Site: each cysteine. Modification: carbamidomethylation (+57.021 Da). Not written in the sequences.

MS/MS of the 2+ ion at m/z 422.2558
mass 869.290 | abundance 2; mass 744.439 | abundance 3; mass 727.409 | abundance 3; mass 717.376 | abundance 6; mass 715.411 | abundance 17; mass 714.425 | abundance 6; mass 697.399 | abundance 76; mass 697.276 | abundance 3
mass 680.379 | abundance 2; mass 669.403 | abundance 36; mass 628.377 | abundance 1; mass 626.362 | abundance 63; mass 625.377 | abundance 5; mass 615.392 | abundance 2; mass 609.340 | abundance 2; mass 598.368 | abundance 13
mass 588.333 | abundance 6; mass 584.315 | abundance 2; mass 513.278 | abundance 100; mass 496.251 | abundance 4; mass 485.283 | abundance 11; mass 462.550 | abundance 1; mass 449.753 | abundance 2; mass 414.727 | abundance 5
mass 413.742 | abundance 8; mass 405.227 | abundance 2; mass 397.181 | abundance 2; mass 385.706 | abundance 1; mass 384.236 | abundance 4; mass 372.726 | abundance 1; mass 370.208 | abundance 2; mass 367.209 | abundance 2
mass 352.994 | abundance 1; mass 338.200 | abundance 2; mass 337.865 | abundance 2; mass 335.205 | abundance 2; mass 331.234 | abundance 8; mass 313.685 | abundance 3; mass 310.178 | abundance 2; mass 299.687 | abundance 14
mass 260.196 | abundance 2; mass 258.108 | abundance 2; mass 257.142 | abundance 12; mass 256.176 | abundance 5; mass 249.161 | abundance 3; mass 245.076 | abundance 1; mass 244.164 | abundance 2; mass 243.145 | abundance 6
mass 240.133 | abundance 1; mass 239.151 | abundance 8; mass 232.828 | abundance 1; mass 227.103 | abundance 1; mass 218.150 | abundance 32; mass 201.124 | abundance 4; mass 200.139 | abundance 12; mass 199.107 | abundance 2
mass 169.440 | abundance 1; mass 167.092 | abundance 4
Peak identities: 218.150: y2 +AK, 331.234: y3 +I, 588.333: y5 +QE, 744.439: y6 +R, 372.726: y6++, 256.176: b2 +VR, 384.236: b3 +Q, 513.278: b4 +E, 257.142: b4++, 626.362: b5 +I, 313.685: b5++, 697.399: b6 +A, 200.139: y2-H2O, 201.124: y2-NH3, 727.409: y6-NH3, 239.151: b2-NH3, 367.209: b3-NH3, 496.251: b4-NH3, 609.340: b5-NH3, 680.379: b6-NH3, 485.283: a4, 598.368: a5, 669.403: a6, 413.742: precursor-NH3++, 258.108: int(QE)
Interpretation: VRQEIAK (prob. 99%)
Modifications: none
Chemical formula: C36H66N12O11
Matched intensity: 80%
Bond coverage: 6 of 6
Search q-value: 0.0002
From protein: Uncharacterized protein aq_1476 (aq_1476, O67453)
Residues: 49-55
Protein's organism: Aquifex aeolicus
Measured neutral mass: 842.497 Da

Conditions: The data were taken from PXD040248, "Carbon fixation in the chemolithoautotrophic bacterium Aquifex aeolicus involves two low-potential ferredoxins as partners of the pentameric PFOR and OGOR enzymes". Sample from Aquifex aeolicus. Experimental condition: strain: VF5; material: cells; medium: SME mineral medium with H2/CO2 and thiosulfate; time: late exponential phase; extract: soluble fraction. The protein sample was treated with trypsin for digestion. Instrument used: Q Exactive. Fragmentation used: HCD.